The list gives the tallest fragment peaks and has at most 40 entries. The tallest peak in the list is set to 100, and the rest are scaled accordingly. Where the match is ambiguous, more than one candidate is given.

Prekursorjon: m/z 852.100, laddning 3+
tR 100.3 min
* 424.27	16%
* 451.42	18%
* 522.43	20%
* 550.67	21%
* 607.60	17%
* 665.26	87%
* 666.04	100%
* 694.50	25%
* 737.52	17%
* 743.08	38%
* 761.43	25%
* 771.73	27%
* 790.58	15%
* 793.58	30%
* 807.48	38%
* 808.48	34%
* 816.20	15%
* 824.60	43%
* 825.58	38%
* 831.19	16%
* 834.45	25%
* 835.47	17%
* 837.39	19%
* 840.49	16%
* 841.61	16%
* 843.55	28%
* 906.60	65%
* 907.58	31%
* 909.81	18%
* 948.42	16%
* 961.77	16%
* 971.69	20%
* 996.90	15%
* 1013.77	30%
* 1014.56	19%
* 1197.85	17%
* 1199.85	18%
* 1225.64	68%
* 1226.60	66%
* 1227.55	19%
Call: [TMTpro]-NFQIVHGNDPDYIVMQFGR
Confidence: 99%
Mods: a TMTpro tag on the N-terminus | Formula: C109[13C]7H173N29[15N]2O32S | Calculated monoisotopic mass: 2553.2759 Da | Matched intensity: 45% | Bond coverage: 7 of 18 | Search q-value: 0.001 | Protein: Tubby-like protein (Tulp3, F1M656) | Residues: 451-469 | Neutral mass: 2553.278 Da
Assigned peaks:
b_9++	665.26
y_10+	1225.64
y_10+ isotope	1226.60
b_5+	906.60
b_4+	807.48
b_5+ isotope	907.58
y_8+	1013.77
b_11++	771.73
b_3+	694.50
y_14+++ or b_7++	550.67
b_6++	522.43
b_13++	909.81
y_6+	737.52
b_4-NH3+	790.58

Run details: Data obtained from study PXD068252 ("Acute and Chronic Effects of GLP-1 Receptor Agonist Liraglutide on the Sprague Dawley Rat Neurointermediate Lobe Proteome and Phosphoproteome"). Taxonomy: Rattus norvegicus. Sample details: material: neurointermediate lobe of pituitary; strain: Sprague Dawley; fraction: 12. The digestion used trypsin. Instrument used: Orbitrap Fusion Lumos. Fragmentation used: CID. Low-resolution MS/MS; allow 0.5 m/z on fragment masses.